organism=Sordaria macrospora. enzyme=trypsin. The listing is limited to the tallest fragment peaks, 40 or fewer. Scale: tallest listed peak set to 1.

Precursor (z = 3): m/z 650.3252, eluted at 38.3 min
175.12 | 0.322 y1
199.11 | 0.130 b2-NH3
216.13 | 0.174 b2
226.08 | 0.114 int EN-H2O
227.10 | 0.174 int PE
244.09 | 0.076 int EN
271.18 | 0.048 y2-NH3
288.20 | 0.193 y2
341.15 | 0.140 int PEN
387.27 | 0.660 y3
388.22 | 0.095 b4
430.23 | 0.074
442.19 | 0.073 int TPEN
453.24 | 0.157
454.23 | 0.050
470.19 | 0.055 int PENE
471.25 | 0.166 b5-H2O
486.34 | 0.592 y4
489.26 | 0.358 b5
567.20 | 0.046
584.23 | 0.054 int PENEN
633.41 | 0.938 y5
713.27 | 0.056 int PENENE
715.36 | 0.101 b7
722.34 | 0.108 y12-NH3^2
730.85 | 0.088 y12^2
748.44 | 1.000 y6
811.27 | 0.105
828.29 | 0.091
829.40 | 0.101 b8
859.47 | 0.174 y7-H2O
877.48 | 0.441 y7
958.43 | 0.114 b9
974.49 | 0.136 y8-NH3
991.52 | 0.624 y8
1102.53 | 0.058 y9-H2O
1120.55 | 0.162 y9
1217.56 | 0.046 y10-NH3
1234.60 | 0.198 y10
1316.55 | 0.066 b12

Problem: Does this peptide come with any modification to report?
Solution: No, there is none to report.

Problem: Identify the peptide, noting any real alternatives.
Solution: SKATTPENENEDFVVLR (prob. 99%)

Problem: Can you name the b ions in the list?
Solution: b2, b4, b5, b7, b8, b9 and b12.

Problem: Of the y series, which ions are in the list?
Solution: y1, y2, y3, y4, y5, y6, y7, y8, y9, y10 and y12.